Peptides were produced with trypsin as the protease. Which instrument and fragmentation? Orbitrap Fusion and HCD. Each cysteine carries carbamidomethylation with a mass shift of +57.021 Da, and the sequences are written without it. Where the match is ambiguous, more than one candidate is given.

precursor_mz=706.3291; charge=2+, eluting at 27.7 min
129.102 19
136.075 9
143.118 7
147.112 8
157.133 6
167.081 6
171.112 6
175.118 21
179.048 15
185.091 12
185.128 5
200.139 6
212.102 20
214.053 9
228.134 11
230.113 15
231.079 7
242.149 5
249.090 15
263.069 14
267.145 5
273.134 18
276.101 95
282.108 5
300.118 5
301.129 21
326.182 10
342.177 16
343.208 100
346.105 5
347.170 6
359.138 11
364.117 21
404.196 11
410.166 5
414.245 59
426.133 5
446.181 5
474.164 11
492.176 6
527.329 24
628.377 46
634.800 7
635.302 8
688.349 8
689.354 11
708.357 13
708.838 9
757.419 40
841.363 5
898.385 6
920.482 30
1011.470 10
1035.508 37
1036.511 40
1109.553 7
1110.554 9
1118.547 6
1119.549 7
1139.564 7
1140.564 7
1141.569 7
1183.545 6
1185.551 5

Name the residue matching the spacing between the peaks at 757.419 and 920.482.
The residue mass of tyrosine (Y) is 163.063, which matches the gap of 163.063.

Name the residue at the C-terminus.
Arginine, i.e. R.

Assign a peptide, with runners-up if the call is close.
  GATM(+15.99)DYETLAPAR (high)

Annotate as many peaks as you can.
y1 at 175.118, y3 at 343.208, y4 at 414.245, y5 at 527.329, y6 at 628.377, y7 at 757.419, y8 at 920.482, y9 at 1035.508, b3 at 230.113, b5 at 492.176, y3-NH3 at 326.182, y10-CH4SO at 1118.547, b3-H2O at 212.102, b4-H2O at 359.138, b5-H2O at 474.164, int. LA-CO at 157.133, int. LA at 185.128, int. TM(+15.99)-H2O at 231.079, int. TM(+15.99) at 249.090, int. M(+15.99)D at 263.069, int. TM(+15.99)D-H2O at 346.105, int. TM(+15.99)D at 364.117, int. M(+15.99)DY at 426.133, immonium Y at 136.075, y9 iso1 at 1036.511, y10-CH4SO iso1 at 1119.549

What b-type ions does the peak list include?
b3 and b5.